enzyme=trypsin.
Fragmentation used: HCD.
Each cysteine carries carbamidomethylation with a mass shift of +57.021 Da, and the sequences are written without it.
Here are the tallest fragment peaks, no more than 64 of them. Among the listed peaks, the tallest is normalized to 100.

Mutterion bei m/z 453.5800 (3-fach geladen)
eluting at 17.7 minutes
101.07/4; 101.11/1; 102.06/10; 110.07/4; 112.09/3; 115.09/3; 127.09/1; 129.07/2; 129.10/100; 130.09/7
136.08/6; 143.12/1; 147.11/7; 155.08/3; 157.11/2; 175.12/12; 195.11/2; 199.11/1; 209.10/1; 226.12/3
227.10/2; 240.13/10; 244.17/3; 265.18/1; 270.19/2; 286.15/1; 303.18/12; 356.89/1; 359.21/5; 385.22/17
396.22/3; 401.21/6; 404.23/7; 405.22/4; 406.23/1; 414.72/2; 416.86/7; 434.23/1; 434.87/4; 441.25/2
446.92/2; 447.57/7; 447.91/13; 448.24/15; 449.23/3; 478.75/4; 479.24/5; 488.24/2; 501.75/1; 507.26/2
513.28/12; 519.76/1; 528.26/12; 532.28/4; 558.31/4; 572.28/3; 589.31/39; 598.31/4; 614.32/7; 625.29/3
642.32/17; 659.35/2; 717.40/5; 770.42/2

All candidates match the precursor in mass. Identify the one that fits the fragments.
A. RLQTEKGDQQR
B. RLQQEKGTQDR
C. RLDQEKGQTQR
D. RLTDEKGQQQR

The answer is RLDQEKGQTQR, option C. b and y ions that find a matching peak: 3 for A, 2 for B, 12 for C and 3 for D.

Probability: 0.90
Matched peaks: {"y5": 589.31, "b5": 642.32, "b3": 385.22, "y1": 175.12, "y2": 303.18, "b4": 513.28, "Imm-E": 102.06, "y3": 404.23, "a5": 614.32, "p-18^3+": 447.57, "y6": 717.40, "y6^2+": 359.21, "y8-17^2+": 479.24, "y4": 532.28, "y8-18^2+": 478.75, "b7-18^2+": 405.22, "Imm-Q": 101.07, "y5-17": 572.28, "Imm-R-17": 112.09, "b5-17": 625.29, "b2": 270.19, "y1-18": 157.11, "b6": 770.42, "y7-18^2+": 414.72, "Imm-K": 101.11, "b2-17^2+": 127.09, "y2-17": 286.15}